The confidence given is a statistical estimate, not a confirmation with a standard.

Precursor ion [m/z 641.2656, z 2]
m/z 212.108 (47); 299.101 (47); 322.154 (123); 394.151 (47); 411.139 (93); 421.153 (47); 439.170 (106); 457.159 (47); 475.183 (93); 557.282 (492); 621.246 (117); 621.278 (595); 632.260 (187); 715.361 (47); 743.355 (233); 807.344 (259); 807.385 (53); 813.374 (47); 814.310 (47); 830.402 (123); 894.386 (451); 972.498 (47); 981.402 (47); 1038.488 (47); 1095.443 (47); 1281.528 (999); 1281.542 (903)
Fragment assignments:
322.154	y2 +M[Oxidation]R
621.278	y5 +GNQ
807.344	y6 +W
894.386	y7 +S
981.402	y8 +S
1095.443	y10 +GG
475.183	b6
557.282	y5-CH4SO
743.355	y6-CH4SO
457.159	b6-H2O
814.310	b9-H2O
632.260	precursor-H2O++
1281.528	precursor
Assignment: ADGGSSWGNQM[Oxidation]R, very strong, 99%
Formula: C50H76N18O20S | Explained intensity: 67% | Bond coverage: 6 of 11 | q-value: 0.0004 | Stretches of unproven order: A1-D2, G8-Q10, M11-R12

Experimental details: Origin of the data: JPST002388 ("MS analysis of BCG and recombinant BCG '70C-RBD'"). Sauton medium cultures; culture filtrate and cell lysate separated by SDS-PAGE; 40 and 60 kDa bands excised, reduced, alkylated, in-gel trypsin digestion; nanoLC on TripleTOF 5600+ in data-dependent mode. Conditions of this sample: organism: Mycobacterium bovis BCG; medium: Sauton medium; extract: SDS-PAGE gel band, in-gel trypsin digest. The protein sample was treated with trypsin for digestion. Note that the instrument was TripleTOF 5600.